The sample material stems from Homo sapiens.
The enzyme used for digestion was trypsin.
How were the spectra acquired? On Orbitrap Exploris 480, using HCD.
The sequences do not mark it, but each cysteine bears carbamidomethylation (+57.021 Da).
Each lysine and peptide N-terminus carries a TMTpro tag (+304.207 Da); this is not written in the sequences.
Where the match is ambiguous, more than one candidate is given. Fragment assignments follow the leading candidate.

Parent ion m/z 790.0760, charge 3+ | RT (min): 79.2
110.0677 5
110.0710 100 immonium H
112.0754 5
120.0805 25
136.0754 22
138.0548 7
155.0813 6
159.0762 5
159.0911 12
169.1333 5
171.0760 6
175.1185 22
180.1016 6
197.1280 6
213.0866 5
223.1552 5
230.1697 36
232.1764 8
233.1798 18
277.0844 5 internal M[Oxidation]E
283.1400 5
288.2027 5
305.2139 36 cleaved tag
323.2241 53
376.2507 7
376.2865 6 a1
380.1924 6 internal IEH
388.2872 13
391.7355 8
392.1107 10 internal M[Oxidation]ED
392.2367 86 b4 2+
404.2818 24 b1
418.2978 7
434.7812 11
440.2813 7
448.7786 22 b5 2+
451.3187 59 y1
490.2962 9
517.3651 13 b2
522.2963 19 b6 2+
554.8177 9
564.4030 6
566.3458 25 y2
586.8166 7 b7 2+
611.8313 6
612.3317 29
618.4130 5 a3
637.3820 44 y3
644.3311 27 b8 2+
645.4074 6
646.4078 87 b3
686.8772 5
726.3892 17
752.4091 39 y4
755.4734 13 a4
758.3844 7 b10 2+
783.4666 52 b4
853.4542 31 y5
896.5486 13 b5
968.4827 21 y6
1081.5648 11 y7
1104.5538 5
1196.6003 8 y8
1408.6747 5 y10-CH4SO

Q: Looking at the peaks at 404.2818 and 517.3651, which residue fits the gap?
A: The spacing of 113.0833 matches leucine or isoleucine (L/I), whose residue mass is 113.0841.

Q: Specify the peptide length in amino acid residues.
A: Peptide length = 15 residues.

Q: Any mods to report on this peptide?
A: Reportable modification: yes; oxidation on M6 and deamidation on N12.

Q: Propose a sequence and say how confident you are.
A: VIEHIM[Oxidation]EDLDTN[Deamidated]ADK [secure, 99%]